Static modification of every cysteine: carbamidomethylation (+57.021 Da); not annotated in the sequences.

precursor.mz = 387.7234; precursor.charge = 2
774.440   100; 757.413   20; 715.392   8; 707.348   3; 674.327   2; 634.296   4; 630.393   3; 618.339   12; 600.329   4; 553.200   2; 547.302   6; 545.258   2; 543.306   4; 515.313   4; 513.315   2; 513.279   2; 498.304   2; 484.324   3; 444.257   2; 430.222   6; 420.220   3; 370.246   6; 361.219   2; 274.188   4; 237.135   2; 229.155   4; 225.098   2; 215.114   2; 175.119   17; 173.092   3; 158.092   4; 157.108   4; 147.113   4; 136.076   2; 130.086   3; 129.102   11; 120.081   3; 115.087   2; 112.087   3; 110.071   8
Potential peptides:
  RAAMIGR - high
Modifications: none
Chemical formula: C31H59N13O8S
Calculated mass: 773.4330 Da
Cleavages seen: 5 of 6
Neutral mass: 773.432 Da
Peaks accounted for: 175.119: y1, 547.302: y5, 618.339: y6, 430.222: b4, 543.306: b5, 600.329: b6, 157.108: y1-H2O, 158.092: y1-NH3, 215.114: y2-NH3, 515.313: a5, 774.440: p, 112.087: imm R-NH3

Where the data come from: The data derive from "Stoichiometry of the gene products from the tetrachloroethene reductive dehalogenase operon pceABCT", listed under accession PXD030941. The protein sample was treated with trypsin for digestion. Instrument = Orbitrap Exploris 480.